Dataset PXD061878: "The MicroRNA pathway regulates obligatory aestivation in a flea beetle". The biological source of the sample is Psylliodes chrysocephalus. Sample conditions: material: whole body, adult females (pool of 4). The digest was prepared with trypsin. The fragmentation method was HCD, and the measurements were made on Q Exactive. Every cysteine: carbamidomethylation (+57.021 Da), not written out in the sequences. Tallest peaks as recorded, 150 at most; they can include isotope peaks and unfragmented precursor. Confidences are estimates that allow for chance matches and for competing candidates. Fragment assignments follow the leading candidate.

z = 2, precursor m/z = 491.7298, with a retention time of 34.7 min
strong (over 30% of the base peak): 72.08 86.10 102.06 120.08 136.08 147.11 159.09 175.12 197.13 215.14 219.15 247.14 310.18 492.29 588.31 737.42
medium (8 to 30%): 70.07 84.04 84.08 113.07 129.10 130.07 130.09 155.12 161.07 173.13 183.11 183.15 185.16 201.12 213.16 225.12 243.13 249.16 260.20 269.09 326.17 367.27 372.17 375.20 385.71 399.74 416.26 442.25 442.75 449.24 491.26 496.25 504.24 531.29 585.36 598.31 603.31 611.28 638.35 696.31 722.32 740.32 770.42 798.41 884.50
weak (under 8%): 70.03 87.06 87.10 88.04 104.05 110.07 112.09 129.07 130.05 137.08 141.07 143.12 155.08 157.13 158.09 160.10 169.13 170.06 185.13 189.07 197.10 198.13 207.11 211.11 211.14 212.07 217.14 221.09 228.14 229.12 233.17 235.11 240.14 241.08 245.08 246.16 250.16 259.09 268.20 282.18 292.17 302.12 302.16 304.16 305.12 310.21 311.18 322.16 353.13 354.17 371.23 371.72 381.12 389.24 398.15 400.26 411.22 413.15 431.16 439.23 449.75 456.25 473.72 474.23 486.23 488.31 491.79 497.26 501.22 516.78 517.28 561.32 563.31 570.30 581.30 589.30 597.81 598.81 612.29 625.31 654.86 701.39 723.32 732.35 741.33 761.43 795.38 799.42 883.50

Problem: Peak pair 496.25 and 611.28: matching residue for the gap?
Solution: The peaks are 115.03 apart, matching aspartate (D) with residue mass 115.03.

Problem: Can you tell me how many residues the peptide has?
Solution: 7 residues long.

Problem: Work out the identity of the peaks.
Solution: 147.11 = y_1 +K | 310.18 = y_2 +Y | 496.25 = y_3 +W | 611.28 = y_4 +D | 740.32 = y_5 +E | 243.13 = b_2 +EL | 372.17 = b_3 +E | 129.10 = y_1-H2O | 130.09 = y_1-NH3 | 292.17 = y_2-H2O | 722.32 = y_5-H2O | 225.12 = b_2-H2O | 354.17 = b_3-H2O | 102.06 = a_1 | 215.14 = a_2 | 431.16 = internal-EDW | 84.04 = imm(E-H2O) | 84.08 = imm(K-NH3) | 86.10 = imm(L/I) | 88.04 = imm(D) | 136.08 = imm(Y) | 159.09 = imm(W) | 87.10 = imm(L/I) isotope | 137.08 = imm(Y) isotope | 160.10 = imm(W) isotope | 311.18 = y_2 isotope | 497.26 = y_3 isotope | 612.29 = y_4 isotope | 723.32 = y_5-H2O isotope | 741.33 = y_5 isotope

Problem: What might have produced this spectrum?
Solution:
* ELEDWYK (secure, 99%)